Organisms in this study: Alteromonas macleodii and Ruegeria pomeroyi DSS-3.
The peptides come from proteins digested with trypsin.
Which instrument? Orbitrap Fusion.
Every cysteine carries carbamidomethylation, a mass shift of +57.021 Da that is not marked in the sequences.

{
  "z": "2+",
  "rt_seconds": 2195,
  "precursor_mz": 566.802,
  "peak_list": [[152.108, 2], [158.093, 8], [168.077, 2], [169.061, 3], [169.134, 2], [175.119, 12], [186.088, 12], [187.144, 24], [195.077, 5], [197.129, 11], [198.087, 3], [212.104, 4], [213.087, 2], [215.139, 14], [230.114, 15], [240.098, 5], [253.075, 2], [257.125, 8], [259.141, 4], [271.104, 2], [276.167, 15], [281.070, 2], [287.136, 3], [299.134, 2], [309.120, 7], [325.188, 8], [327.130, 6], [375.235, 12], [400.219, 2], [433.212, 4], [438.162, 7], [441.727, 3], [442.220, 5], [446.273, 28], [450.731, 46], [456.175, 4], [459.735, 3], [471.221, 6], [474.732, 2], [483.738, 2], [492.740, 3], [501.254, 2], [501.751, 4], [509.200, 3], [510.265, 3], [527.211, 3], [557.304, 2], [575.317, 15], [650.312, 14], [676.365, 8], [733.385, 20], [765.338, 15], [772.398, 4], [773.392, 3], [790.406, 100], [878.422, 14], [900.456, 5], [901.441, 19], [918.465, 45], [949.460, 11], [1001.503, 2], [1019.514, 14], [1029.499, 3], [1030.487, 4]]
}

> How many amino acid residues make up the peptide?
It contains 11 residues.

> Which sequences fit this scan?
* ITQGGTEAVTR (0.99)

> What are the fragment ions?
158.09 y1-17 | 175.12 y1 | 187.14 a2 | 197.13 b2-18 | 212.10 int. TQ-18 | 215.14 b2 | 230.11 int. TQ | 259.14 y2-17 | 276.17 y2 | 287.14 int. TQG | 325.19 b3-18 | 375.24 y3 | 400.22 b4 | 446.27 y4 | 450.73 y9-18(2+) | 459.74 y9(2+) | 501.25 y10-18(2+) | 501.75 y10-17(2+) | 510.27 y10(2+) | 557.30 y5-18 | 575.32 y5 | 676.37 y6 | 733.39 y7 | 772.40 y8-18 | 790.41 y8 | 900.46 y9-18 | 901.44 y9-17 | 918.47 y9 | 1001.50 y10-18 | 1019.51 y10
Looks chimeric with: NAALDGSETTR, charge 2, m/z 567.77; its peaks: 186.09 b2 | 257.13 b3 | 650.31 y6 | 765.34 y7 | 878.42 y8 | 949.46 y9